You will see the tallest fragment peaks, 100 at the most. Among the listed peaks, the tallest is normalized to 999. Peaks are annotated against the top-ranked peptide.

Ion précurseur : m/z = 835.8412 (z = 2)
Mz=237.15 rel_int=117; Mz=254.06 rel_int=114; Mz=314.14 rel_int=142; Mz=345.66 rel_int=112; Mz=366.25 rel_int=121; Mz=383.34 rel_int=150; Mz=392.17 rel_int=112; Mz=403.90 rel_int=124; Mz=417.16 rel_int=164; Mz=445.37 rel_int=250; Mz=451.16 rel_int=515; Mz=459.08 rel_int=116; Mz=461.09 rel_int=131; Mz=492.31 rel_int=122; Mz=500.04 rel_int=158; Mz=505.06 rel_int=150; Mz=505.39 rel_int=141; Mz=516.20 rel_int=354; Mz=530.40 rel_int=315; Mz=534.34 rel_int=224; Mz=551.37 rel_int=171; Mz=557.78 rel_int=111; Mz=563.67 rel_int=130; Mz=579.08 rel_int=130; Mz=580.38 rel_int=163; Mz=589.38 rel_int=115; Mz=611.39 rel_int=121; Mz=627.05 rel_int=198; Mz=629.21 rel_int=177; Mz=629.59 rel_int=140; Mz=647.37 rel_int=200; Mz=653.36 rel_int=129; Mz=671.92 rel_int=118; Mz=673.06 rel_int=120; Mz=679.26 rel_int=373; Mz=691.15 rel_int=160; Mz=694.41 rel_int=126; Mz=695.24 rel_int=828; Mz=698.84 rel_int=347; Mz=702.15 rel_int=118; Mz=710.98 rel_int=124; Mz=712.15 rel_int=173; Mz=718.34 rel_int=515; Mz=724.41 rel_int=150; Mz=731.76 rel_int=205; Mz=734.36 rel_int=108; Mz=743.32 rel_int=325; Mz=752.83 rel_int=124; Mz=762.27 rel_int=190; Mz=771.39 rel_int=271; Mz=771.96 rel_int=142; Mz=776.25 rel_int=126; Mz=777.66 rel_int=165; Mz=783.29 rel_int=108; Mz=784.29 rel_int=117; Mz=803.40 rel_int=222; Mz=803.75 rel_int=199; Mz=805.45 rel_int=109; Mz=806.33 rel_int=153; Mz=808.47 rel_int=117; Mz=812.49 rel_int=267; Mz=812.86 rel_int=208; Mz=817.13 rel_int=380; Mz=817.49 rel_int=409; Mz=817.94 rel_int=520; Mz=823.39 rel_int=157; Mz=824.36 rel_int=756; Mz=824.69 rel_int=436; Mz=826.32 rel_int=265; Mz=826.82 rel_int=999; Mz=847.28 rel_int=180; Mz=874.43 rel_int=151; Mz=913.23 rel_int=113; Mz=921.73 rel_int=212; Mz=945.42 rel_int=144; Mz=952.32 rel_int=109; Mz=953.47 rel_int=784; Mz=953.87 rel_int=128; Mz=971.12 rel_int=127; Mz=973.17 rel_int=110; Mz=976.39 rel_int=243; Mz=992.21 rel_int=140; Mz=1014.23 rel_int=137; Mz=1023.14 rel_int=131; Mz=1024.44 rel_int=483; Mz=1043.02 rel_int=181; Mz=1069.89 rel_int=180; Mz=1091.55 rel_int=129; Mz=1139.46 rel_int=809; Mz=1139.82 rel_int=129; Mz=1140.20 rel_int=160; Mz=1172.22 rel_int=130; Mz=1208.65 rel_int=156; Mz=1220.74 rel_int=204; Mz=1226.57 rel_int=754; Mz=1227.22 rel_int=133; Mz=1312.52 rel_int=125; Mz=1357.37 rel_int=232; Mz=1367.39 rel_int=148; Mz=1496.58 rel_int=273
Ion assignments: {"451.16": "y3", "580.38": "y4", "695.24": "y5", "824.36": "y6", "953.47": "y7", "1024.44": "y8", "1139.46": "y9", "1226.57": "y10", "1357.37": "y11", "679.26": "y11(2+)", "314.14": "b3", "445.37": "b4", "647.37": "b6", "718.34": "b7", "847.28": "b8", "976.39": "b9", "1091.55": "b10", "1367.39": "b12", "1496.58": "b13", "806.33": "y6-H2O", "629.21": "b6-H2O", "417.16": "a4", "826.82": "prec-H2O(2+)"}
Possible identities:
* LAEMSDAEEDEFER - 0.99
Formula: C68H103N17O30S
Calculated monoisotopic mass: 1669.6777 Da
Error: -5.9 ppm
Explained intensity: 41%
Species: Prymnesium parvum
Observed mass: 1669.668 Da
Stretches of unproven order: L1-E3

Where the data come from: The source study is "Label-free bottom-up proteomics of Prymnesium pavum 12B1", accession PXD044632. Sample origin: Prymnesium parvum. Sample conditions: strain: 12B1; material: lyophilized cell pellet; extract: tryptic peptides (urea/SDS lysate). The sample was digested using trypsin. The peptide ions were fragmented by CID; the mass spectrometer was Orbitrap Fusion. Fragment masses are of low resolution, good to about 0.5 m/z.